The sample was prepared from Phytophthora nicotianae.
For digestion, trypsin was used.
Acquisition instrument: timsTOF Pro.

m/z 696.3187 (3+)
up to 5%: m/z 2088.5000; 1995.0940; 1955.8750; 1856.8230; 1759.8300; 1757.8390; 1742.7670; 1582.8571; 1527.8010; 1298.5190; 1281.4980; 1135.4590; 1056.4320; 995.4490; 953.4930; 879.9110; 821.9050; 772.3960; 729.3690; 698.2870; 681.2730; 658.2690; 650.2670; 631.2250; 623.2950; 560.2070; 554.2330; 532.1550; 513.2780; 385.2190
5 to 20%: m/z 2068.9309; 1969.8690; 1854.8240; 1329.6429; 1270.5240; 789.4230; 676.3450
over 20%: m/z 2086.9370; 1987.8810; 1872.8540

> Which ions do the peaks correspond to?
385.2190 is y3 | 513.2780 is y4 | 631.2250 is b6 | 676.3450 is y5 | 772.3960 is y6-NH3 | 789.4230 is y6 | 821.9050 is y13++ | 1135.4590 is b10 | 1270.5240 is a11 | 1281.4980 is b11-NH3 | 1298.5190 is b11 | 1757.8390 is y14 | 1854.8240 is y15-H2O | 1872.8540 is y15 | 1969.8690 is y16-H2O | 1987.8810 is y16 | 2086.9370 is precursor

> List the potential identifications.
VDDDDAKFDNYIYQHTK (prob. 0.99)

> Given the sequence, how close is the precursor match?
Expected m/z 696.3166; deviation +3.0 ppm.

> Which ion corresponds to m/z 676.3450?
It is y5 at m/z 676.3450: the last 5 residues (YQHTK), charge 1+.

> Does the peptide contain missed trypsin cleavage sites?
The chain stayed uncut after K7, which makes 1.

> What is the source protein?
Xaa-Pro dipeptidyl-peptidase C-terminal domain-containing protein (AM588_10001693, A0A0W8CVK5), residues 288 to 304; number of other genes with the same peptide: 2.